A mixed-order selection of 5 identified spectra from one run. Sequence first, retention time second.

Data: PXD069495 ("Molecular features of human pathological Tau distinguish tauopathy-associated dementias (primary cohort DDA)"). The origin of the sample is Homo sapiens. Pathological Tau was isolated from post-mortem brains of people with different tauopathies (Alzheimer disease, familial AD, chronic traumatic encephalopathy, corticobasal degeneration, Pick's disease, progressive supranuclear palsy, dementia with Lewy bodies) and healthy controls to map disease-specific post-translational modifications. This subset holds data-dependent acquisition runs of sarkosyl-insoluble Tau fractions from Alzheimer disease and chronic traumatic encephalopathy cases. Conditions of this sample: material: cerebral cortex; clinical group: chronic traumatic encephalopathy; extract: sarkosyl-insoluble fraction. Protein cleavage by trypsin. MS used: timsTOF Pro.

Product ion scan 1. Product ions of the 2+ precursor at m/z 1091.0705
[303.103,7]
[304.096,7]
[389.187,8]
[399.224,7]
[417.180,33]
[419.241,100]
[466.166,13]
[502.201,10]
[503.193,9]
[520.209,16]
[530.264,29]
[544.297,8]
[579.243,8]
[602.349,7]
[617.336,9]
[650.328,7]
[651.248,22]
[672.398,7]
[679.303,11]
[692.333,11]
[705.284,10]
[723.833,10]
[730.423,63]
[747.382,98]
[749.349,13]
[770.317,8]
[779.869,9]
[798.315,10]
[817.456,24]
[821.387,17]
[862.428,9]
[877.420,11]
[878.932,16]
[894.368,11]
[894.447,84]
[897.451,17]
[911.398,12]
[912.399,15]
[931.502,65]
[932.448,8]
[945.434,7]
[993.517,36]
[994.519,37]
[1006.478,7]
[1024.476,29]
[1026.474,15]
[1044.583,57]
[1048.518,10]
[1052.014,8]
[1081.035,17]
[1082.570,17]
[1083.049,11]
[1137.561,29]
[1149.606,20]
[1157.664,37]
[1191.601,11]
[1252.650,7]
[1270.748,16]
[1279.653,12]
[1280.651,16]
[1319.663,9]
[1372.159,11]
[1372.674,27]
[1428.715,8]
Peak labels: 399.224: int(SPTI); 419.241: y3; 651.248: b5; 730.423: y6; 770.317: a6; 798.315: b6; 817.456: y7; 894.368: b7-NH3; 911.398: b7; 931.502: y8; 1006.478: b8-H2O; 1024.476: b8; 1044.583: y9; 1082.570: parent-NH3++; 1137.561: b9; 1157.664: y10; 1270.748: y11
Possible sequences:
  MFENEFLLLLNSPTIPFR [secure]
RT: 103.1 min

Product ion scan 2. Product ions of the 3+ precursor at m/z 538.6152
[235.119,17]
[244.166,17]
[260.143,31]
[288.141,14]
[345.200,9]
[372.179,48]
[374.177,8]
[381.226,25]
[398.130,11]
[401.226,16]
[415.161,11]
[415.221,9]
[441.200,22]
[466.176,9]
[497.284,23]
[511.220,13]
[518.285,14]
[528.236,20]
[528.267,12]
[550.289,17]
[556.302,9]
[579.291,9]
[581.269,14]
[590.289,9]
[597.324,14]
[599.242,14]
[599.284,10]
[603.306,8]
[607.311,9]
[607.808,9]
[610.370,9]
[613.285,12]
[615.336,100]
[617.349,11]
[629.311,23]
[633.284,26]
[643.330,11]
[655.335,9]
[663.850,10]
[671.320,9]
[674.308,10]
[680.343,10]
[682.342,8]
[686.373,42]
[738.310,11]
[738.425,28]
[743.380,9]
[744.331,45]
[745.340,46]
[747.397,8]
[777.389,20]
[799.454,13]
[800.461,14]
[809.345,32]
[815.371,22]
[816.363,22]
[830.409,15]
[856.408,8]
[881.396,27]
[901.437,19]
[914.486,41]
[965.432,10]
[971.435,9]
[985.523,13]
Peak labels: 244.166: y2; 260.143: a2; 288.141: b2; 372.179: int(PHH); 381.226: y3; 401.226: b3; 415.161: int(NNAD); 518.285: y4; 550.289: y10++; 607.311: y11++; 607.808: y11++ M+1; 615.336: y5; 629.311: b5; 655.335: y12-NH3++; 663.850: y12++; 682.342: b6-H2O; 686.373: y6; 799.454: y7; 815.371: b7; 914.486: y8; 985.523: y9
Possible sequences:
  C[+71.0371]LLNNADLAPHHPK [secure]
RT: 30.8 min

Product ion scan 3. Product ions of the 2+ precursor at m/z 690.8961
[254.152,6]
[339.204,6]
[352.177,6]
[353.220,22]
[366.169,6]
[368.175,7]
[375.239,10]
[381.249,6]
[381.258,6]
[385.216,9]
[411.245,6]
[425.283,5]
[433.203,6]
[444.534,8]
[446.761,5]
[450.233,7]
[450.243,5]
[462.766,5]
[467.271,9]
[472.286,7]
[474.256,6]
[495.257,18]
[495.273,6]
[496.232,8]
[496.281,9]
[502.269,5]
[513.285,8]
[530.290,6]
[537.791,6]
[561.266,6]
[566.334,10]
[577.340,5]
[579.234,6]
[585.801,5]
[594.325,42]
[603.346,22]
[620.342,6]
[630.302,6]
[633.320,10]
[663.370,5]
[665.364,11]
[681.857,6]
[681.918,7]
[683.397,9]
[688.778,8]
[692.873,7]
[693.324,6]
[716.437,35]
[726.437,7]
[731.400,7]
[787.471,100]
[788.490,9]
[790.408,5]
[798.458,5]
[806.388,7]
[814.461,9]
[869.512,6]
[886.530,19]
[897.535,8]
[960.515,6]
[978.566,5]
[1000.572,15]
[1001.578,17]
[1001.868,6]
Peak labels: 254.152: a3; 375.239: y3; 495.257: b5; 566.334: a6; 594.325: b6; 603.346: y5; 665.364: b7; 716.437: y6; 787.471: y7; 869.512: y8-NH3; 886.530: y8; 1000.572: y9; 1001.578: y9 M+1
Possible sequences:
  [-17.0265]-QGLVNVALDILSR [secure]
RT: 104.0 min

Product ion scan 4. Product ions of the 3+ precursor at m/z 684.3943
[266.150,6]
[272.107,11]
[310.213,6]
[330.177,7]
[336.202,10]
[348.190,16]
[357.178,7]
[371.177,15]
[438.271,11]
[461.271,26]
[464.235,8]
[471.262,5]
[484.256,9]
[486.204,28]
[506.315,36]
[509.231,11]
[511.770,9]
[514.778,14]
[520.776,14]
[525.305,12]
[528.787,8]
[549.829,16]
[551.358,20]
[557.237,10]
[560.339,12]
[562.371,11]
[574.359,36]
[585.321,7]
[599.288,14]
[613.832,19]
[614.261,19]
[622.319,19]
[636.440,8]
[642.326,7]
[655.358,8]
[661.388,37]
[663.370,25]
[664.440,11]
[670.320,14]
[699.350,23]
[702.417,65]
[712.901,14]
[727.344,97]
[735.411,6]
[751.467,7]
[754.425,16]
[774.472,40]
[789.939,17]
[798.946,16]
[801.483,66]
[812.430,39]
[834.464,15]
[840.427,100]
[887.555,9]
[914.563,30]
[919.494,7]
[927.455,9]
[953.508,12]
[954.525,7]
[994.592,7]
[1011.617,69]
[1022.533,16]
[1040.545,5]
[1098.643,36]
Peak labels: 272.107: int(PC[+71.0371]); 310.213: int(PLV); 330.177: y3-H2O; 348.190: y3; 357.178: int(DAGL); 371.177: int(PC[+71.0371]V); 438.271: int(PLVQ); 461.271: y4; 484.256: b4; 486.204: int(PC[+71.0371]VD); 506.315: y9++; 549.829: y10++; 551.358: int(PLVQL); 557.237: int(PC[+71.0371]VDA); 574.359: y5; 599.288: b5; 614.261: int(PC[+71.0371]VDAG); 642.326: a6; 664.440: int(PLVQLL); 670.320: b6; 699.350: a7; 702.417: y6; 727.344: b7; 801.483: y7; 812.430: a8; 840.427: b8; 914.563: y8; 953.508: b9; 994.592: y9-NH3; 1011.617: y9; 1022.533: b10-H2O; 1040.545: b10; 1098.643: y10
Possible sequences:
  IPC[+71.0371]VDAGLISPLVQLLNSK [secure]
RT: 101.7 min

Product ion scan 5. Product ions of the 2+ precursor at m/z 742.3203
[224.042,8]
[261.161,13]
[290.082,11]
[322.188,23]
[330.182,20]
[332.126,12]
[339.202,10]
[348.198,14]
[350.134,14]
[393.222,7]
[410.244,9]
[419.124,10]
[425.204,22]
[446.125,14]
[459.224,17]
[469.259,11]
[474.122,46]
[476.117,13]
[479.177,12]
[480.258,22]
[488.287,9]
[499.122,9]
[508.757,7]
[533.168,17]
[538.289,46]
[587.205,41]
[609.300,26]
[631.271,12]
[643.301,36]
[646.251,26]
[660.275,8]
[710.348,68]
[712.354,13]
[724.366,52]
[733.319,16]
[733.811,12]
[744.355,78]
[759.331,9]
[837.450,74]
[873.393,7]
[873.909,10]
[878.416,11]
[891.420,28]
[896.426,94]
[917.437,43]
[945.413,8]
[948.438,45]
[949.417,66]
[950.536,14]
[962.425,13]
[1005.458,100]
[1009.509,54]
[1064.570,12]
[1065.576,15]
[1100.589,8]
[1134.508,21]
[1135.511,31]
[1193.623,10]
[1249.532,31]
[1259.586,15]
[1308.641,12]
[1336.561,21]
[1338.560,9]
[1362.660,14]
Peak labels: 322.188: y2; 332.126: b3-H2O; 350.134: b3; 469.259: y3; 479.177: b4; 643.301: y4; 660.275: y11-NH3++; 733.319: parent-H2O++; 733.811: parent-NH3++; 744.355: y5; 891.420: y6; 948.438: y7; 1005.458: y8; 1134.508: y9; 1249.532: y10; 1336.561: y11
Possible sequences:
  FSDEGGFTC[+71.0371]FFR [secure]
RT: 75.7 min